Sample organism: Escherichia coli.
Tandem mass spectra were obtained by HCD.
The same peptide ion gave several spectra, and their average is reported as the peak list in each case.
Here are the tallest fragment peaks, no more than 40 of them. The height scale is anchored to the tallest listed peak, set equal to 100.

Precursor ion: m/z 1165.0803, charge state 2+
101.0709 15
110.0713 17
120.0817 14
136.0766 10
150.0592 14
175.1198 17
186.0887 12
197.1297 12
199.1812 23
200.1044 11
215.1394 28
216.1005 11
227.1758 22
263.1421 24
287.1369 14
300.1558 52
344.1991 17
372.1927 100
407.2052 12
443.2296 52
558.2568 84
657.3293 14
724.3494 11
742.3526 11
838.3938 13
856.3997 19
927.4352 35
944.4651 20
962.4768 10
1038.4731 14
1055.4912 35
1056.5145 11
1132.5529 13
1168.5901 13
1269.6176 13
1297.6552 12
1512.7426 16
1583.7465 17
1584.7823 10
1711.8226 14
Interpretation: Q[Gln->pyro-Glu]FLADVPAHTSFTNAQLLEIM (99%)
Formula: C106H161N25O32S; Calculated mass: 2328.1460 Da; Explained intensity: 76%; Cleavages seen: 11 of 20; From protein: Protein phosphatase CheZ (cheZ, P0A9H9); Location: 116-136; Organism: Escherichia coli; Order not fixed by the main ion series: Q1-L3, P7-H9, T10-F12, T13-N14, L17-E19
Annotated peaks: immonium Q (101.0709); immonium H (110.0713); immonium F (120.0817); y1 (150.0592); NA internal (186.0887); VP internal (197.1297); LL-CO internal (199.1812); AQ internal (200.1044); TN internal (216.1005); LL internal (227.1758); y2 (263.1421); TNA internal (287.1369); LAD internal (300.1558); a3 (344.1991); b3 (372.1927); PAHT internal (407.2052); b4 (443.2296); b5 (558.2568); b6 (657.3293); b16++ (856.3997); b9-H2O (944.4651); b9 (962.4768); b11-H2O (1132.5529); a12 (1269.6176); b12 (1297.6552); b14 (1512.7426); b15 (1583.7465); b16 (1711.8226)